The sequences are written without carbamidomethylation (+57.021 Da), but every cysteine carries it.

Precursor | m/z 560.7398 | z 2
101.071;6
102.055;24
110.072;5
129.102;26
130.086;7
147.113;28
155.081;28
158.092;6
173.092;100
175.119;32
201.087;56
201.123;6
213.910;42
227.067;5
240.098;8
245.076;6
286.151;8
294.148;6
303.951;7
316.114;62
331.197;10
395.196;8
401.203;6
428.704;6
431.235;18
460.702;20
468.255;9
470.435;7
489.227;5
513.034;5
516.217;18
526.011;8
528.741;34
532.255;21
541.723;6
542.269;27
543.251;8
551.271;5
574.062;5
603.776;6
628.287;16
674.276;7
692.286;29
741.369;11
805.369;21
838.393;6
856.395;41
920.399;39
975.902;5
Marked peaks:
- 102.055: Imm-E
- 110.072: Imm-H
- 129.102: y1-18
- 130.086: y1-17
- 147.113: y1
- 173.092: a2
- 201.087: b2
- 227.067: internal ED-18
- 245.076: internal ED
- 294.148: y2
- 316.114: b3
- 331.197: y3-64
- 395.196: y3
- 428.704: y7-64^2
- 460.702: y7^2
- 468.255: y4-64
- 516.217: y8-18^2
- 528.741: prec-64^2
- 532.255: y4
- 628.287: y5-64
- 674.276: y5-18
- 692.286: y5
- 741.369: y6-64
- 805.369: y6
- 856.395: y7-64
- 920.399: y7
Best hit: AEDLCHTM[Oxidation]K
Confidence in the match: confident
Modifications: oxidation on M8
Formula: C44H73N13O17S2
Calculated mass: 1119.4689 Da
Mass error: -3.4 ppm
From protein: Leucine zipper protein 1 (Luzp1, Q8R4U7)
Organism: Mus musculus
Order taken from the database: A1-E2

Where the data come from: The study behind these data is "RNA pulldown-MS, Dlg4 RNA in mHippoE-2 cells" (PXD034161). The origin of the sample is Mus musculus. Sample details: strain: mHippoE-2; material: hippocampal cell line lysate; extract: RNA pulldown, streptavidin-agarose, biotin elution. The protein sample was treated with trypsin for digestion. The peptides were measured on Q Exactive HF.